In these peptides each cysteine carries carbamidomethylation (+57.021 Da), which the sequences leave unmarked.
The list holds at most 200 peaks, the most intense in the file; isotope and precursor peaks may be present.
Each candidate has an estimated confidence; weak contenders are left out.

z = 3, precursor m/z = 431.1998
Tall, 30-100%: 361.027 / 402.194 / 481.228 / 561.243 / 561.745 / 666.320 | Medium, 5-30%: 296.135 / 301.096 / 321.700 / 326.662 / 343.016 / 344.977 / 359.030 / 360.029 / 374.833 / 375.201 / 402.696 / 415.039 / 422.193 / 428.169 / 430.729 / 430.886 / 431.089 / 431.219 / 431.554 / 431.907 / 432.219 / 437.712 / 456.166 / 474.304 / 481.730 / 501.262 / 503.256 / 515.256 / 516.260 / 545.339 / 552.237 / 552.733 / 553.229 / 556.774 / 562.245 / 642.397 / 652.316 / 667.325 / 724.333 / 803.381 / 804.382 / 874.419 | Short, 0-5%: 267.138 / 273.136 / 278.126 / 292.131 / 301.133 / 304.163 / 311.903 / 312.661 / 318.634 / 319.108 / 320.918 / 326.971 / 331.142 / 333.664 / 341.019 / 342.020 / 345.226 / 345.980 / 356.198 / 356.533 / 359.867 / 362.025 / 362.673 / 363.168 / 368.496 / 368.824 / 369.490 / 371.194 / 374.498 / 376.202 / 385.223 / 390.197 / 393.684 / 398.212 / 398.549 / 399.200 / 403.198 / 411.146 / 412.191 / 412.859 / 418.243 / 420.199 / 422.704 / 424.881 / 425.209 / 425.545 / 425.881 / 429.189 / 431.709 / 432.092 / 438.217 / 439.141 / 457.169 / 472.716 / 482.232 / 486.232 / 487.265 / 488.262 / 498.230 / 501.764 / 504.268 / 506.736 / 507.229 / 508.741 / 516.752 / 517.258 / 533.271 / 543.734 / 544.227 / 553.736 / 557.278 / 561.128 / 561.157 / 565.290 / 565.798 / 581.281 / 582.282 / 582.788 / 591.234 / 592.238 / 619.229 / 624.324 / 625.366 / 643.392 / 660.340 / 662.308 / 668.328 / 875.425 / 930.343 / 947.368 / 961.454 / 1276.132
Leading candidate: GLCSAHYQAER
ID confidence: 99%
Calculated monoisotopic mass: 1290.5775 Da
Precursor error: +0.0 ppm
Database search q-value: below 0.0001
Residues the ladder does not order: E10-R11
Labelled peaks: y2 at 304.163; y3 at 375.201; y4 at 503.256; y5 at 666.320; y5^2 at 333.664; y6 at 803.381; y6^2 at 402.194; y7 at 874.419; y7^2 at 437.712; y8 at 961.454; y8^2 at 481.228; y9^2 at 561.243; y9^3 at 374.498; y10^3 at 412.191; b3 at 331.142; y4-17 at 486.232; y6-17^2 at 393.684; y8-17^2 at 472.716; y9-18^2 at 552.237; y9-17^2 at 552.733; internal SAH-18 at 278.126; internal YQ at 292.131; internal SAH at 296.135; internal CSA-18 at 301.096; internal CSA at 319.108; internal YQA at 363.168; internal HYQ at 429.189; internal CSAH at 456.166; y9^3 13C at 374.833; y3 13C at 376.202; y6^2 13C at 402.696; y6^2 13C2 at 403.198; y7^2 13C at 438.217; internal CSAH 13C at 457.169; y8^2 13C at 481.730; y8^2 13C2 at 482.232; y9-17^2 13C at 553.229; y9^2 13C at 561.745; y9^2 13C2 at 562.245; y5 13C at 667.325; y5 13C2 at 668.328; y6 13C at 804.382; y7 13C at 875.425
Looks chimeric with: RAASEHPASVLR, 3+, precursor 431.91. Ions: y4 at 474.304; b5 at 515.256; y5 at 545.339; y6 at 642.397; b6 at 652.316

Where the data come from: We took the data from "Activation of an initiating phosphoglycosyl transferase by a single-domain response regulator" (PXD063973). organism=Myxococcus xanthus DK 1622. Digest: trypsin. Fragmentation by HCD; spectra measured on Orbitrap Exploris 480.